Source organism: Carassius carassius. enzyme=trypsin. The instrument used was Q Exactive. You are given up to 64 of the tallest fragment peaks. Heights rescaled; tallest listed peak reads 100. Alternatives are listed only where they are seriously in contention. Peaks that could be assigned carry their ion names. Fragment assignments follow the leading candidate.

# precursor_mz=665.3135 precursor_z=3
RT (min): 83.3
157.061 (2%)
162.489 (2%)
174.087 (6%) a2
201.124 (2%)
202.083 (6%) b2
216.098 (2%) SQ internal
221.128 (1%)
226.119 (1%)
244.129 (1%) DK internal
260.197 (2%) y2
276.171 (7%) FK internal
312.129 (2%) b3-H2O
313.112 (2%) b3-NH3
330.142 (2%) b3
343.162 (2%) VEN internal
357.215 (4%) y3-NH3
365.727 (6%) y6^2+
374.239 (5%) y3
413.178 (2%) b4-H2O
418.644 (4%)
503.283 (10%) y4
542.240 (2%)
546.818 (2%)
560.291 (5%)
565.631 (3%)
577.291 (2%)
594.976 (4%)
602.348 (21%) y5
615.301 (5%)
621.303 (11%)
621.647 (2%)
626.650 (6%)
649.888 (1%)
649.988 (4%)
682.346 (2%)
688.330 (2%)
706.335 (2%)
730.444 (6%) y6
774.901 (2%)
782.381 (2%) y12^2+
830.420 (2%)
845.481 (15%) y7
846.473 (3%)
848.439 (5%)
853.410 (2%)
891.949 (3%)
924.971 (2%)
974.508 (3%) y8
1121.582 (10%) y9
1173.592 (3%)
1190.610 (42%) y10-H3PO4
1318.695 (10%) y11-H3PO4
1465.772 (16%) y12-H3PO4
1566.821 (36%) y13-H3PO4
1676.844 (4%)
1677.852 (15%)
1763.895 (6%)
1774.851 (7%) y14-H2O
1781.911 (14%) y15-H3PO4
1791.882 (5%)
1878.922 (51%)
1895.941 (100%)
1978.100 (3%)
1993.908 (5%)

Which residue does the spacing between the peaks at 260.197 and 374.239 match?
Measured gap 114.042 versus residue mass 114.043: a match to asparagine (N).

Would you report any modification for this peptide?
Yes. Reportable: phosphorylation on S7.

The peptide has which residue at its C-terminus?
K, lysine.

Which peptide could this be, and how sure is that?
NSQTFKS[+79.9663]FEDKVENIK (secure, 98%)

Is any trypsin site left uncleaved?
The peptide has 2, after K6 and K11.

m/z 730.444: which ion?
The m/z 730.444 peak is y6, meaning the last 6 residues (KVENIK), charge 1+.